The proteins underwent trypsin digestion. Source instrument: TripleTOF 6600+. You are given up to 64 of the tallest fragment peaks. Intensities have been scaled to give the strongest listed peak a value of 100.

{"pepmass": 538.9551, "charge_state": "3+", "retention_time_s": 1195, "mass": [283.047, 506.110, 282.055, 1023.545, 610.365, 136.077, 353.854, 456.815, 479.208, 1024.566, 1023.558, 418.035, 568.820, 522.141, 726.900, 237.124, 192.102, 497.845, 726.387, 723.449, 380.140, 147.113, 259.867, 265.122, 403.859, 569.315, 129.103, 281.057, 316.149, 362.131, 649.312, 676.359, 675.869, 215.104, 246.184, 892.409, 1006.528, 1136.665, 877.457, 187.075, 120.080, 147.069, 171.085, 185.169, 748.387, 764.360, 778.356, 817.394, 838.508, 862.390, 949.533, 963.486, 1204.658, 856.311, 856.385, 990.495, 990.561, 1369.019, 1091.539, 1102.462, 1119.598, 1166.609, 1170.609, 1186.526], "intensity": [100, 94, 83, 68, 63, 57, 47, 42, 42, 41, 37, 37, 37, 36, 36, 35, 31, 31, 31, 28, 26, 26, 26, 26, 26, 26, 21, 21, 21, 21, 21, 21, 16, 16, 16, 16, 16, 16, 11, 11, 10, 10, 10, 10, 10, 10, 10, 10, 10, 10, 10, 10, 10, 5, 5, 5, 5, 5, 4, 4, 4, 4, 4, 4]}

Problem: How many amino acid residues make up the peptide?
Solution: Number of residues: 15.

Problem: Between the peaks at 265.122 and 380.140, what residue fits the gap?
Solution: The separation is 115.018, consistent with aspartate (D) at residue mass 115.027.

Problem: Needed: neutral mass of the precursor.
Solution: Using (m/z − 1.00728) × 3, the mass is 1613.843 Da.

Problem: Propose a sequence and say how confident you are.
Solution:
1. YTDVIGENLGGHVIK	99%

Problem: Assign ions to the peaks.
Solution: y6 610.365, Y immonium 136.077, b4 479.208, y10 M+1 1024.566, y10 1023.558, y11++ 568.820, a2 237.124, y14++ 726.387, y7 723.449, b3 380.140, y1 147.113, b2 265.122, y1-H2O 129.103, TDV internal 316.149, b3-H2O 362.131, b6 649.312, y13++ 675.869, b8 892.409, y10-NH3 1006.528, y11 1136.665, b7 778.356, y11-NH3 1119.598